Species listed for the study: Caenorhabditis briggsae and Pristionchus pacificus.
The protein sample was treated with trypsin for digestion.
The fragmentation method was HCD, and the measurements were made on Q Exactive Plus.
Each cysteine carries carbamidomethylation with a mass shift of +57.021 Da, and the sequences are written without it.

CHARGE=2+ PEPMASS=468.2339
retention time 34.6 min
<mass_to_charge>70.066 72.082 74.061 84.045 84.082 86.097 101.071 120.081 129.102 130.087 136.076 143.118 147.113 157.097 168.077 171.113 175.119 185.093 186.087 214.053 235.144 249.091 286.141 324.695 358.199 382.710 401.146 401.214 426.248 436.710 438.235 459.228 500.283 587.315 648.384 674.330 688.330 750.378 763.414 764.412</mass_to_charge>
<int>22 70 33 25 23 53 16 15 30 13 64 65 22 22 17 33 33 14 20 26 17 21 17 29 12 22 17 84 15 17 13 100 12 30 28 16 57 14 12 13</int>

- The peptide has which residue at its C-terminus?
  Arginine [R].

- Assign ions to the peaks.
  m/z 175.12: y1
m/z 401.21: y3
m/z 500.28: y4
m/z 587.32: y5
m/z 750.38: y6
m/z 186.09: b2
m/z 168.08: b2-H2O
m/z 101.07: a1
m/z 459.23: parent-H2O^2+
m/z 70.07: imm P
m/z 72.08: imm V
m/z 84.05: imm E-H2O
m/z 136.08: imm Y

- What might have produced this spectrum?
  QGYSVPER (99%)

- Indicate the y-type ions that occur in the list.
  y1, y3, y4, y5 and y6.